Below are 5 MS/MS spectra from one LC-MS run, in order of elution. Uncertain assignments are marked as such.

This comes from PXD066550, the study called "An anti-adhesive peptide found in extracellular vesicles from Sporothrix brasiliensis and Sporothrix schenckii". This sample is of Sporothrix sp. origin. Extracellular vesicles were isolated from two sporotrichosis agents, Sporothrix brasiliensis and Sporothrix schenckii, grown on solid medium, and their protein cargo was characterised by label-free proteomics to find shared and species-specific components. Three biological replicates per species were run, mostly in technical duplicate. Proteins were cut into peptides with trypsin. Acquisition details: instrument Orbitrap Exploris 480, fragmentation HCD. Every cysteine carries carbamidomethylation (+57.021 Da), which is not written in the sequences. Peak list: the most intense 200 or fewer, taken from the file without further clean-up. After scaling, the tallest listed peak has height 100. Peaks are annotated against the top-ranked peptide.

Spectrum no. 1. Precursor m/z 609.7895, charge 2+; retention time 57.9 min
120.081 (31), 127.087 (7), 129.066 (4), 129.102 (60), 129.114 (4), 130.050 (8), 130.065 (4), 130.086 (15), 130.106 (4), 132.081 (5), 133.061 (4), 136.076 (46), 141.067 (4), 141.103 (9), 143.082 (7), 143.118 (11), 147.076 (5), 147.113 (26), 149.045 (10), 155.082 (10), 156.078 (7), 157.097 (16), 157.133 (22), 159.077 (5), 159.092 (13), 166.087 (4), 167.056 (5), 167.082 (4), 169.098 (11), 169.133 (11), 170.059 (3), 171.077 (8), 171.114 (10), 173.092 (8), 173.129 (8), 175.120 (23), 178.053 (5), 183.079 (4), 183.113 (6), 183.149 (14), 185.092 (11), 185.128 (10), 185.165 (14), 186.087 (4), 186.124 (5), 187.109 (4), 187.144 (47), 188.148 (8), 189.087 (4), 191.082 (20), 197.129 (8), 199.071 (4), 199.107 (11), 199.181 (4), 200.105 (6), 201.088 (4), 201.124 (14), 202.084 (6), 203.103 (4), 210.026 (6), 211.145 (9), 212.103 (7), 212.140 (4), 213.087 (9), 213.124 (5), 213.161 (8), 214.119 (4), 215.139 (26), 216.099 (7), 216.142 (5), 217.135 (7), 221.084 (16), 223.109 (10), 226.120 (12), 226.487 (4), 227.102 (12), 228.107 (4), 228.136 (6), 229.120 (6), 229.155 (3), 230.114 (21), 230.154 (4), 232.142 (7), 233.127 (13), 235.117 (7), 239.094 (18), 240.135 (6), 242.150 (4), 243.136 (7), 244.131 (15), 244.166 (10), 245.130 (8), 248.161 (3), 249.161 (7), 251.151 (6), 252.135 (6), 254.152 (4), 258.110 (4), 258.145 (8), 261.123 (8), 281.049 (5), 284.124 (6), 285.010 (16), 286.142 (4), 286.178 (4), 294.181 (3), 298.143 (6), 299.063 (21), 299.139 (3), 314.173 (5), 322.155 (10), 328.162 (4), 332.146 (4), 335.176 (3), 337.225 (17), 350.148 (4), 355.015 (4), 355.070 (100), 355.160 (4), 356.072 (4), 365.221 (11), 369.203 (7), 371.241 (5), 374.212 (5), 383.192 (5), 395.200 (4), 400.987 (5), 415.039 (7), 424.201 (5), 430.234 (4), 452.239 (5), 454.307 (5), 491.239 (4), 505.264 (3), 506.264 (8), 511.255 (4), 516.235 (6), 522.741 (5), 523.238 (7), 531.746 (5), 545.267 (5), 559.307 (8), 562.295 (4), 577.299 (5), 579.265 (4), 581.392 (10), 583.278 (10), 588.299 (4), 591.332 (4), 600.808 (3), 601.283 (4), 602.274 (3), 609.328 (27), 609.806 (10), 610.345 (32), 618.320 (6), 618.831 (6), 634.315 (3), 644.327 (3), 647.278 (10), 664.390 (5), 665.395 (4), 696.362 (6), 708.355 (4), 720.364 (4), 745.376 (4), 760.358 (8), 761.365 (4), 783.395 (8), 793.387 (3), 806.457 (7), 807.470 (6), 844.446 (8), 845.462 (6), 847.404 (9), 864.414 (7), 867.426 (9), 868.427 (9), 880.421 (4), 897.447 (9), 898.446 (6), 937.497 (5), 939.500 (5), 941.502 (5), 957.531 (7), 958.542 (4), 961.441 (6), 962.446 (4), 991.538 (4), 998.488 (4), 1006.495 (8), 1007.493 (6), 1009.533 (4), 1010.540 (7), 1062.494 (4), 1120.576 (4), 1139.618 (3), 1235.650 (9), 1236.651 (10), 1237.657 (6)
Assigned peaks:
mz,ion
175.12,y1 +R
232.14,y2 +G
369.20,y3 +H
516.24,y4 +M(ox)
647.28,y5 +M
760.36,y6 +L
847.40,y7 +S
424.20,y7 2+
961.44,y8 +N
1062.49,y9 +T
531.75,y9 2+
157.10,b1 +(carb)-L
258.15,b2 +T
522.74,b9 2+
452.24,y4-CH4SO
583.28,y5-CH4SO
696.36,y6-CH4SO
783.40,y7-CH4SO
998.49,y9-CH4SO
523.24,y9-NH3 2+
240.14,b2-H2O
355.16,b3-NH3
129.10,a1
230.15,a2
601.28,precursor-NH3 2+
129.11,immonium R
761.37,y6 isotope
962.45,y8 isotope
Potential peptides:
  (carb)-LTNSLMM(ox)HGR - 35%

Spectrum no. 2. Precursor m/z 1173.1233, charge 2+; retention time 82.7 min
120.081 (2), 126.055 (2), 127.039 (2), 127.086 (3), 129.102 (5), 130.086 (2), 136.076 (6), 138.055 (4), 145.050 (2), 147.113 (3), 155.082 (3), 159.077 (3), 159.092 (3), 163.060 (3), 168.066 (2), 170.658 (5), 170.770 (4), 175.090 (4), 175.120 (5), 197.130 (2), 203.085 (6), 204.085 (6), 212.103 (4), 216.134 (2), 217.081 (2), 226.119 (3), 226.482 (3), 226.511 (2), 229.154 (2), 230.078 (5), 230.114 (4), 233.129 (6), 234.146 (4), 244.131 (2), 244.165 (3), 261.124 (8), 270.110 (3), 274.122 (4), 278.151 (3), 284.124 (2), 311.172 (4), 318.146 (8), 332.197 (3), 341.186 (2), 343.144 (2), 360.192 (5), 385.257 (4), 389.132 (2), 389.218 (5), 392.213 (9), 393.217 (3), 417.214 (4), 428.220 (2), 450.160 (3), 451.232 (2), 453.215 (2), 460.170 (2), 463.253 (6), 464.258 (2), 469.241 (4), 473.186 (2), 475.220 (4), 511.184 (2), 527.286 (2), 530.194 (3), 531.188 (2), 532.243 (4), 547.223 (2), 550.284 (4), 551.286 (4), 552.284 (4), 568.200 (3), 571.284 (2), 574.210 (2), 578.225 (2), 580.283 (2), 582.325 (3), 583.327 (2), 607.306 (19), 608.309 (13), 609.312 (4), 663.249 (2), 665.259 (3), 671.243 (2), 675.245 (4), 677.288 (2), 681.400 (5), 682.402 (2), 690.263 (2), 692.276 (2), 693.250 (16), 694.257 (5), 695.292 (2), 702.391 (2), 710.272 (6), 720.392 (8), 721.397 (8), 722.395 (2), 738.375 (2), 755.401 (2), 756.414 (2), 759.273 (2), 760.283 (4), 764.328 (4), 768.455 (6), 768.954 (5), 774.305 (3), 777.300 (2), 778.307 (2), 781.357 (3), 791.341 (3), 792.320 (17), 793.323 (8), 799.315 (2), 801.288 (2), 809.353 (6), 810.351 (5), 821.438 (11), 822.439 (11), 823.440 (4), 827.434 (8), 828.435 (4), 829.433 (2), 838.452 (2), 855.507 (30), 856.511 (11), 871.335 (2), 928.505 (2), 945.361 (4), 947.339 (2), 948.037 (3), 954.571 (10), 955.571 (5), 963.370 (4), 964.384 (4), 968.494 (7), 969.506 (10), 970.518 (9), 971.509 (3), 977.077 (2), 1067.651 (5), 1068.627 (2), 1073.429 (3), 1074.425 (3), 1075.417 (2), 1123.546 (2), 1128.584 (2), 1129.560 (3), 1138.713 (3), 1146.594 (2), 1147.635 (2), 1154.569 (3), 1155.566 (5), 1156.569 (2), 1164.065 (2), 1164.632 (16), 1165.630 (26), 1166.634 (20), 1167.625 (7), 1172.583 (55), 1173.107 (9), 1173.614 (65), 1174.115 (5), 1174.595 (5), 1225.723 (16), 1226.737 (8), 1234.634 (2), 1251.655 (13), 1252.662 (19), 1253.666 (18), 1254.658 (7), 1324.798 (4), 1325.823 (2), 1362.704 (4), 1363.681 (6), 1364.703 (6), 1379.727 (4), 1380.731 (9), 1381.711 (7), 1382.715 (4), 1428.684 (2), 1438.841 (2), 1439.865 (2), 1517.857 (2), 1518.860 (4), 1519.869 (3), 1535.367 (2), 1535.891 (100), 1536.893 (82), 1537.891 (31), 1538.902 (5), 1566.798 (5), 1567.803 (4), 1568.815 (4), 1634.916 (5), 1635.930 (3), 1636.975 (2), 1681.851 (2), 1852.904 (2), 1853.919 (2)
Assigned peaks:
mz,ion
175.12,y1 +R
385.26,y3 +PI
855.51,y8
954.57,y9 +V
1067.65,y10 +I
1138.71,y11 +A
1225.72,y12 +S
1324.80,y13 +V
1438.84,y14 +N
1535.89,y15 +P
768.46,y15 2+
948.04,y18 2+ +PYV
230.08,b2 +DN
450.16,b4 +YG
547.22,b5 +P
710.27,b6 +Y
809.35,b7 +V
1517.86,y15-H2O
1518.86,y15-NH3
530.19,b5-NH3
692.28,b6-H2O
693.25,b6-NH3
791.34,b7-H2O
792.32,b7-NH3
971.51,b19-H2O 2+
781.36,a7
311.17,internal VPN
318.15,internal YGP
360.19,internal PYV
417.21,internal GPYV
469.24,internal PNVSA
582.33,internal PNVSAI
136.08,immonium Y
583.33,internal PNVSAI isotope
694.26,b6-NH3 isotope
768.95,y15 2+ isotope
793.32,b7-NH3 isotope
810.35,b7 isotope
856.51,y8 isotope
955.57,y9 isotope
1519.87,y15-NH3 isotope
1536.89,y15 isotope
1537.89,y15 2nd isotope
1538.90,y15 3rd isotope
Potential peptides:
  DNYGPYVPNVSAIVPSTGKPIR via the M+1 peak - 99%

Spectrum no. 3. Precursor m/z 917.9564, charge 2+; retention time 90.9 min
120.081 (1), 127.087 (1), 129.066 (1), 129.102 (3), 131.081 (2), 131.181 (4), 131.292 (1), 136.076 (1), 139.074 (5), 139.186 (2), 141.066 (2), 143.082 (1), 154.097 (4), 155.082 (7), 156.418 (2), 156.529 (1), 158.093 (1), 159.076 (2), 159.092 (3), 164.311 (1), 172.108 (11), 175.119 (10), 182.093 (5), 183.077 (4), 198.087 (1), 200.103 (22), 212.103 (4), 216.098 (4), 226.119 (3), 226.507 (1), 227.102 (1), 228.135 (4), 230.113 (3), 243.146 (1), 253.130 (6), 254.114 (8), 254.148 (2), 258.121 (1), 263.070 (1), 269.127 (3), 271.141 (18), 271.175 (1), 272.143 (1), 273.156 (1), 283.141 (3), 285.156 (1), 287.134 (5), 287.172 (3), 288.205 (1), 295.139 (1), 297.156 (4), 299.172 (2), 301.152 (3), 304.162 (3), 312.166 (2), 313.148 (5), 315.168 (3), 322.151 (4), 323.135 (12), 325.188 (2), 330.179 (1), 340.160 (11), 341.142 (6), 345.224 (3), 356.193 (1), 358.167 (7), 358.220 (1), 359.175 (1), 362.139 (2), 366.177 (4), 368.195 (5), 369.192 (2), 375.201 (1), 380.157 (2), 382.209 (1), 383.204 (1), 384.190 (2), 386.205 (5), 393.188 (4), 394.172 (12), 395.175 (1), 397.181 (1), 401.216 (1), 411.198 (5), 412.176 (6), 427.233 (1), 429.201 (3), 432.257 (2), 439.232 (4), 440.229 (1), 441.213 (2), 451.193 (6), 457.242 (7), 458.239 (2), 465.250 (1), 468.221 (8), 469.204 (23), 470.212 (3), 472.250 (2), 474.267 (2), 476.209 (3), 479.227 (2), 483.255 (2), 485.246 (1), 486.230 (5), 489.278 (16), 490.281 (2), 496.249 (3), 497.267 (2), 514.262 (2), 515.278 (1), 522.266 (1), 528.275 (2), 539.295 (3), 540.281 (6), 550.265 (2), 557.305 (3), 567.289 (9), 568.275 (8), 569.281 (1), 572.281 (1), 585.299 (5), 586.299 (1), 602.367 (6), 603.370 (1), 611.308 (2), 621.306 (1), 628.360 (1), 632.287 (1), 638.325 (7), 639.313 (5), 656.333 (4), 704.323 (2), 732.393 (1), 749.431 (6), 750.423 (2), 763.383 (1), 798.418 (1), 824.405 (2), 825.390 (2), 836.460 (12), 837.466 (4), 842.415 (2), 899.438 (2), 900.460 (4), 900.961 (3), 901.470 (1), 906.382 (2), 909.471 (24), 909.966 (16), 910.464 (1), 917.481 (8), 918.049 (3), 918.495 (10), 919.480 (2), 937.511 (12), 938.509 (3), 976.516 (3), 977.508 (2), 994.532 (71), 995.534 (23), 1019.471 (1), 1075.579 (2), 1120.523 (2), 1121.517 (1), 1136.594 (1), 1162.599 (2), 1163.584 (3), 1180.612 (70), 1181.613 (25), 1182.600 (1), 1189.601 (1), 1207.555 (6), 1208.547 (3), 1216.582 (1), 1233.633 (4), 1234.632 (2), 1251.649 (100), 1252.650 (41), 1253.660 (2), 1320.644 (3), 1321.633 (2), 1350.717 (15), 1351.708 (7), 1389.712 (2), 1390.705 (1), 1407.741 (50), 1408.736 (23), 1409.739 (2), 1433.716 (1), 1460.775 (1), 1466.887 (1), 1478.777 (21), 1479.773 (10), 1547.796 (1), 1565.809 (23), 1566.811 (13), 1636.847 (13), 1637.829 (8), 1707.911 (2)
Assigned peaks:
mz,ion
175.12,y1 +R
304.16,y2 +E
476.21,y4 +GD
704.32,y6 +LN(deam)
906.38,y8 +SD
1019.47,y9 +L
1120.52,y10 +T
1207.56,y11 +S
1320.64,y12 +L
1433.72,y13 +L
230.11,b3 +ATG
301.15,b4 +A
515.28,b6 +TL
628.36,b7 +L
158.09,y1-NH3
287.13,y2-NH3
155.08,b2-H2O
212.10,b3-H2O
283.14,b4-H2O
384.19,b5-H2O
497.27,b6-H2O
273.16,a4
1121.52,y10 isotope
Potential peptides:
  ATGATLLSTLSDLN(deam)GDER - 80%

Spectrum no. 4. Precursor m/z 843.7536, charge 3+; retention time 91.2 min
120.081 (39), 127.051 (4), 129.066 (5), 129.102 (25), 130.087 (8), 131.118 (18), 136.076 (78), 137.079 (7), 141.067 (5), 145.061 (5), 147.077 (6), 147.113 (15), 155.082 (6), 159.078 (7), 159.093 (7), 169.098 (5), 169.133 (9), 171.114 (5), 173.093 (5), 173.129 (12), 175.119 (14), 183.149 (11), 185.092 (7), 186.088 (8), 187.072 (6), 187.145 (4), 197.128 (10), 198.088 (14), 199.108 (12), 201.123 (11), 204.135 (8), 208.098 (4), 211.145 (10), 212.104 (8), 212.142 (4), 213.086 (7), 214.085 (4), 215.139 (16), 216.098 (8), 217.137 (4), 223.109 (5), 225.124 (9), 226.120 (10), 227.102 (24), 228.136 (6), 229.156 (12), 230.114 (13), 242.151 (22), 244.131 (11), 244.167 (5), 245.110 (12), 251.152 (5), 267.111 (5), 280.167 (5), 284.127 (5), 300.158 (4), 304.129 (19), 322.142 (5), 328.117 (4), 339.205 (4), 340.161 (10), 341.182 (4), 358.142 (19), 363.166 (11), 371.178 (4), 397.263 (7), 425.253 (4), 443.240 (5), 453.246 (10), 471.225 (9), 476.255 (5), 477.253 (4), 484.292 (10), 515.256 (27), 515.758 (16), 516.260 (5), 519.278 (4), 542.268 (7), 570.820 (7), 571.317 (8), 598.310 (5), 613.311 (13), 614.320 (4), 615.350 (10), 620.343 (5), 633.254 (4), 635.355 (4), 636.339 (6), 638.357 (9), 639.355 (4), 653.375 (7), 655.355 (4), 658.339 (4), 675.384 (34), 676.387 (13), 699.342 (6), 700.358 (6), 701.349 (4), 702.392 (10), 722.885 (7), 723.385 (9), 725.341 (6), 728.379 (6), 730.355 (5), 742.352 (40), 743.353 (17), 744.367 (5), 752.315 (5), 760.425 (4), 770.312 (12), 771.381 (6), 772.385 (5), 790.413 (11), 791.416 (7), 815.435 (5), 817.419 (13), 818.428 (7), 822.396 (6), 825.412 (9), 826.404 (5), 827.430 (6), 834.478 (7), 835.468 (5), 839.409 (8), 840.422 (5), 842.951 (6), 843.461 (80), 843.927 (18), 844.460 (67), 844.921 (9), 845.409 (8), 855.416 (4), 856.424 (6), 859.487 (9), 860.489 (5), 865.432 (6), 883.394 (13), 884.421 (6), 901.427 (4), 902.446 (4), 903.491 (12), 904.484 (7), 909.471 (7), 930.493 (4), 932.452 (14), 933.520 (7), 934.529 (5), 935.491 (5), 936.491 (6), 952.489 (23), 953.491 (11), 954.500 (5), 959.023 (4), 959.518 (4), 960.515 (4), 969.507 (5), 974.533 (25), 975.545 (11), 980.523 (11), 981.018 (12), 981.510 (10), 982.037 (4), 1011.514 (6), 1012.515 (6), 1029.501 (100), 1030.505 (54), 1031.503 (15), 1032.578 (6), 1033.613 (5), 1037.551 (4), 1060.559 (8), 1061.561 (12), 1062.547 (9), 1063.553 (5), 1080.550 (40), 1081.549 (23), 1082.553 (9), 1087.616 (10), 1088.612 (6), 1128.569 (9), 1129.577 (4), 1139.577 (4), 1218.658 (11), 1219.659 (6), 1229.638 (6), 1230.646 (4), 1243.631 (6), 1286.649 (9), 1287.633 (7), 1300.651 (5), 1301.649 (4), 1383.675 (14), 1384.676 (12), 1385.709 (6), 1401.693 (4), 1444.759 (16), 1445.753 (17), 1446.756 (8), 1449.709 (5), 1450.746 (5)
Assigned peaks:
mz,ion
147.11,y1 +K
397.26,y3 +HL
484.29,y4 +S
702.39,y6 +FA
817.42,y7 +D
932.45,y8 +D
1029.50,y9 +P
515.26,y9 2+
1128.57,y10 +V
1286.65,y12 +GT
1449.71,y13 +Y
145.06,b1 +(carb)-T
216.10,b2 +A
363.17,b3 +F
476.26,b4 +I
613.31,b5 +H
742.35,b6 +E
839.41,b7 +P
952.49,b8 +L
1080.55,b9 +Q
1243.63,b10 +Y
1300.65,b11 +G
1401.69,b12 +T
701.35,b12 2+
129.10,y1-H2O
130.09,y1-NH3
198.09,b2-H2O
1062.55,b9-H2O
1383.68,b12-H2O
141.07,internal GT-H2O
159.08,internal GT
169.13,internal VP-CO
173.13,internal TV-CO
183.15,internal PL-CO
185.09,internal PD-CO
197.13,internal VP
199.11,internal EP-CO
201.12,internal TV
211.15,internal PL
213.09,internal PD
227.10,internal EP
242.15,internal LQ
251.15,internal IH
267.11,internal HE
304.13,internal YGT-H2O
322.14,internal YGT
328.12,internal PDD
339.21,internal PLQ
633.25,internal PDDFAS
120.08,immonium F
136.08,immonium Y
137.08,immonium Y isotope
515.76,y9 2+ isotope
516.26,y9 2+ 2nd isotope
614.32,b5 isotope
743.35,b6 isotope
818.43,y7 isotope
953.49,b8 isotope
954.50,b8 2nd isotope
1030.51,y9 isotope
1031.50,y9 2nd isotope
1063.55,b9-H2O isotope
1081.55,b9 isotope
1082.55,b9 2nd isotope
1129.58,y10 isotope
1301.65,b11 isotope
1384.68,b12-H2O isotope
Potential peptides:
  (carb)-TAFIHEPLQYGTVPDDFASHLK - 85%

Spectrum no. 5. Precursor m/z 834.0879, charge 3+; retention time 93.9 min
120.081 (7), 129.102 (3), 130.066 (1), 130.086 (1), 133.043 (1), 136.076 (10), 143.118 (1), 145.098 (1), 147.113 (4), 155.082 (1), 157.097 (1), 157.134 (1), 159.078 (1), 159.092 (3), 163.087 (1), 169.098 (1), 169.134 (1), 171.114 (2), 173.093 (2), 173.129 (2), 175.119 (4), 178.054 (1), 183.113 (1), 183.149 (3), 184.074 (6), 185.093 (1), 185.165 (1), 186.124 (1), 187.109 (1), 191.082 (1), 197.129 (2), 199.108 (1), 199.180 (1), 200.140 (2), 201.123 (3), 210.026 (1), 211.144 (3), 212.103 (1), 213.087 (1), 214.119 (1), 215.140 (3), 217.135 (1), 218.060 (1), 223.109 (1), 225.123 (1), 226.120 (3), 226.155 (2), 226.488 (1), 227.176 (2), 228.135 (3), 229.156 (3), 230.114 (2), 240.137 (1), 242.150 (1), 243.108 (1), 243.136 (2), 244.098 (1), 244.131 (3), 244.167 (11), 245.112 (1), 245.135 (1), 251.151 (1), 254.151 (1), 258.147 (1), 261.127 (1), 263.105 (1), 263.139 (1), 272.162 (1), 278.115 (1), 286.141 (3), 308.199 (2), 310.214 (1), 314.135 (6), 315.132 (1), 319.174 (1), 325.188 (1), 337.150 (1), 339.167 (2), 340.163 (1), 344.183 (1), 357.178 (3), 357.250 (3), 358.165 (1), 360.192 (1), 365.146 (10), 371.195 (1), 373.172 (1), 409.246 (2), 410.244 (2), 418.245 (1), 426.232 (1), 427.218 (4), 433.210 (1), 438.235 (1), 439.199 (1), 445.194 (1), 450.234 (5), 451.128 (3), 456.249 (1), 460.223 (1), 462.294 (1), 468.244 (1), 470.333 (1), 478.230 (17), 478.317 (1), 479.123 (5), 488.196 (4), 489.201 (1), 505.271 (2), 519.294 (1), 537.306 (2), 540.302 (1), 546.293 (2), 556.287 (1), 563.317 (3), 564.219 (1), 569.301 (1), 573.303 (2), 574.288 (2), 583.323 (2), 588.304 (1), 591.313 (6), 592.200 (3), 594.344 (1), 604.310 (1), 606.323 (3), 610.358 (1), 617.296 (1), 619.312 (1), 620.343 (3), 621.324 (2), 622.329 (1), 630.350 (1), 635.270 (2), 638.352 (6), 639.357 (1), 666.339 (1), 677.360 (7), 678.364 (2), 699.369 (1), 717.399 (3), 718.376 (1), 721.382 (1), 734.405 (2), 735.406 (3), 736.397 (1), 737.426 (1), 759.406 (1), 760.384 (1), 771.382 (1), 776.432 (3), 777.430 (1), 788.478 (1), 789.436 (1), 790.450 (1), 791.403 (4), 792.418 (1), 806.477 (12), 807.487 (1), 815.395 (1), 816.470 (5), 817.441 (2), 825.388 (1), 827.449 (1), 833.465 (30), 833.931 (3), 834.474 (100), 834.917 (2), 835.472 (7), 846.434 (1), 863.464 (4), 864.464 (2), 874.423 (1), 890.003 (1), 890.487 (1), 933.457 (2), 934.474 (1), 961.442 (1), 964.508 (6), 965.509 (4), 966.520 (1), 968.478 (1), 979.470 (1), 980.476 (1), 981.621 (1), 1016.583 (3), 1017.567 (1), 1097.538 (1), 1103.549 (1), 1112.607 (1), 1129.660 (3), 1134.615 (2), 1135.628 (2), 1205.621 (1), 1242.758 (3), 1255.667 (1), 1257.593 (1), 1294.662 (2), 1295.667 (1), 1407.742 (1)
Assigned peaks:
mz,ion
175.12,y1 +R
319.17,y3 +SG
418.25,y4 +V
505.27,y5 +S
606.32,y6 +T
677.36,y7 +A
776.43,y8 +V
863.46,y9 +S
964.51,y10 +T
1134.62,y12 +GI
1294.66,y13 +C
1407.74,y14 +L
243.14,b2 +EL
357.18,b3 +N
456.25,b4 +V
619.31,b5 +Y
1205.62,b11
244.13,y5-H2O 2+
588.30,y6-H2O
759.41,y8-NH3
846.43,y9-NH3
225.12,b2-H2O
339.17,b3-H2O
438.24,b4-H2O
961.44,b9-H2O
215.14,a2
591.31,a5
240.14,internal SVA-H2O
254.15,internal GIT-H2O
258.15,internal SVA
272.16,internal GIT
133.04,immonium C(cam)
136.08,immonium Y
678.36,y7 isotope
777.43,y8 isotope
864.46,y9 isotope
965.51,y10 isotope
966.52,y10 2nd isotope
1135.63,y12 isotope
1295.67,y13 isotope
Potential peptides:
  ELNVYGSESILCGITSVATSVSGR via the M+1 peak - 99%